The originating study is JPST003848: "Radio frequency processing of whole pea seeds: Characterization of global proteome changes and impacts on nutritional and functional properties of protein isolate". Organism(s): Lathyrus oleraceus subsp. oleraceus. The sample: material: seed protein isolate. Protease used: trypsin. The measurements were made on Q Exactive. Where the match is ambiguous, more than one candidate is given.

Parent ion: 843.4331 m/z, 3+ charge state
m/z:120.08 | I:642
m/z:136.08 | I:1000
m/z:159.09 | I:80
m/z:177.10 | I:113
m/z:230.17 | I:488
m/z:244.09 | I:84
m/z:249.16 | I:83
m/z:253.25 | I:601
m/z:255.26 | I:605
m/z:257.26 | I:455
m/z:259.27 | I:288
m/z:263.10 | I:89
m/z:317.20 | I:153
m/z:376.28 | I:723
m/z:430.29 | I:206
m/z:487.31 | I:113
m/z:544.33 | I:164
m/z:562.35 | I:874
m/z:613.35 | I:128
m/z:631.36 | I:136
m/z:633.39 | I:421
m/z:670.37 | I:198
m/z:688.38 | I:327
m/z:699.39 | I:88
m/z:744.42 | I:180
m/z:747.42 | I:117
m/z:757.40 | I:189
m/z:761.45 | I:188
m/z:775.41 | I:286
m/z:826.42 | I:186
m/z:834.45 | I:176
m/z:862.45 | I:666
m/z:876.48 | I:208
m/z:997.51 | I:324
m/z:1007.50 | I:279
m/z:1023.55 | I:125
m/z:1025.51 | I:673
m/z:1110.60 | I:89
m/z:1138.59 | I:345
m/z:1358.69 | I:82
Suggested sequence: [+229.1629]-SIGGSGSSYLYGFFDQAWK[+229.1629] (confidence 99%)
Calculated monoisotopic mass: 2527.2789 Da
Precursor mass error: -0.6 ppm
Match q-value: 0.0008
Protein: Proteasome subunit beta (KIW84_050865, A0A9D4WIJ8)
Position in protein: 139-157
Organism: Pisum sativum
Residues the ladder does not order: Y11-G12
Fragment ions: 120.08 is imm F, 136.08 is imm Y, 159.09 is imm W, 230.17 is whole tag, 244.09 is DQ internal, 263.10 is FD internal, 317.20 is b1, 376.28 is y1, 430.29 is b2, 487.31 is b3, 544.33 is b4, 562.35 is y2, 613.35 is b5-18, 631.36 is b5, 633.39 is y3, 670.37 is b6-18, 688.38 is b6, 744.42 is y4-17, 747.42 is a7, 757.40 is b7-18, 761.45 is y4, 775.41 is b7, 834.45 is a8, 862.45 is b8, 876.48 is y5, 997.51 is a9, 1007.50 is b9-18, 1023.55 is y6, 1025.51 is b9, 1110.60 is a10, 1138.59 is b10, 1358.69 is b12